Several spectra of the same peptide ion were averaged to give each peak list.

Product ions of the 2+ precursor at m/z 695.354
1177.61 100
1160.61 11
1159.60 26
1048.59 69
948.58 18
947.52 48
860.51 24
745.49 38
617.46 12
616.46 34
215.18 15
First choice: IVETSDEWIAAR
Confidence: 99%
Mods: none | Calculated mass: 1388.6936 Da | Bond coverage: 6 of 11 | Stretches of unproven order: I1-V2, W8-R12
Peak labels:
m/z 616.46: y5+
m/z 745.49: y6+
m/z 860.51: y7+
m/z 947.52: y8+
m/z 1048.59: y9+
m/z 1177.61: y10+
m/z 1159.60: y10-H2O+
m/z 617.46: y5+ M+1
m/z 948.58: y8+ M+1

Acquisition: The sample comes from Zea mays. For these spectra the fragmentation method was HCD. Fragment masses are of low resolution, good to about 0.5 m/z.